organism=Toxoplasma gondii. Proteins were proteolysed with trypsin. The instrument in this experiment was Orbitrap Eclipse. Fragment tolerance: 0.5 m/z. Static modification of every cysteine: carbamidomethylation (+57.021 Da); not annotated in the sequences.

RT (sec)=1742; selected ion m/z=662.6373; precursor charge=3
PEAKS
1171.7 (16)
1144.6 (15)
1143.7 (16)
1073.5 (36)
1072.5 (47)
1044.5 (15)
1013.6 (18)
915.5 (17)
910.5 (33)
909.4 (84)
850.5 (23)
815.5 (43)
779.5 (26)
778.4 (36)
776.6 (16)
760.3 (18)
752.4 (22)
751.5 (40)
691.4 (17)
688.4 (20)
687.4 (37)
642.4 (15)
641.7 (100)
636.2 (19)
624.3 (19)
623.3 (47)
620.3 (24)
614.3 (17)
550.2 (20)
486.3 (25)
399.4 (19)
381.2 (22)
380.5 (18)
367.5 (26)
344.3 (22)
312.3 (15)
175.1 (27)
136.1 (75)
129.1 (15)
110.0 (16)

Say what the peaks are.
y1 +R at 175.1; y5 at 687.4; y5^2+ at 344.3; y6 +Q at 815.5; b5 at 620.3; b6 +A at 691.4; b7 +S at 778.4; b8 +M at 909.4; b9 +Y at 1072.5; b10 +V at 1171.7; b7-H2O at 760.3; y13^2+ or b13^2+ at 776.6; imm(H) at 110.0; imm(Y) at 136.1; y5 13C at 688.4; b8 13C at 910.5; b9 13C at 1073.5

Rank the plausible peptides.
* YRDANASMYVQHDIM(+15.99)R, secure

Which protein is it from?
Uncharacterized protein (TGME49_266630, A0A125YLZ6), residues 141 to 156.

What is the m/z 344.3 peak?
Peak m/z 344.3 -> y5^2+: the last 5 residues (HDIMR), charge 2+.